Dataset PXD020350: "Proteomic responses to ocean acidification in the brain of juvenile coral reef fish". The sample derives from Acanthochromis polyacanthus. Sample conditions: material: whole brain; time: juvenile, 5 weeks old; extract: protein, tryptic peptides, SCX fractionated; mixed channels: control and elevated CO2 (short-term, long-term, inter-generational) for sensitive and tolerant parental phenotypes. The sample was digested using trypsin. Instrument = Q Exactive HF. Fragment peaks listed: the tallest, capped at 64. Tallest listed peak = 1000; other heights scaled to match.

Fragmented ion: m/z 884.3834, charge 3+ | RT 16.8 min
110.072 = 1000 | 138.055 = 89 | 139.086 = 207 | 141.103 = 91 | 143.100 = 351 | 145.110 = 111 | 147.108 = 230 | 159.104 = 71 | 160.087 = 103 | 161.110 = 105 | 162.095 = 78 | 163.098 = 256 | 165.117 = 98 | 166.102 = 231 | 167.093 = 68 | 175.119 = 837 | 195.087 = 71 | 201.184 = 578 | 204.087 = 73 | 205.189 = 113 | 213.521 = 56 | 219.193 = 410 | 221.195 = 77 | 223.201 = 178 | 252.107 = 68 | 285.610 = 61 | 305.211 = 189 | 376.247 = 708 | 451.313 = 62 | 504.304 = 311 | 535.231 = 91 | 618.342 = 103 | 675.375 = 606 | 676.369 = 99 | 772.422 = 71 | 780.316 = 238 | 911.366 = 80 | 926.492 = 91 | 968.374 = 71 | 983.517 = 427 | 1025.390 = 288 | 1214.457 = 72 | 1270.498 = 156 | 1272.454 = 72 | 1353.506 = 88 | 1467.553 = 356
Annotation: 175.119 y1, 535.231 y5, 780.316 y8, 911.366 y9, 968.374 y10, 1025.390 y11, 1270.498 y14, 376.247 b1, 504.304 b2, 618.342 b4, 675.375 b5, 772.422 b6, 926.492 b8, 983.517 b9, 1353.506 y15-CH4SO, 1467.553 y17-CH4SO, 167.093 internal GH-CO, 195.087 internal GH, 252.107 internal GGH, 110.072 H immonium, 305.211 tag ion
ID: [iTRAQ8plex]-AQGGGPPGGHGGM[Oxidation]GGMGGMGGMGGMDR
How sure: about even, 55%
Could also be: [iTRAQ8plex]-AQGGGPPGGHGGMGGM[Oxidation]GGMGGMGGMDR, about even, 40%
Source protein: Heterogeneous nuclear ribonucleoprotein M (A0A3Q1FUW1)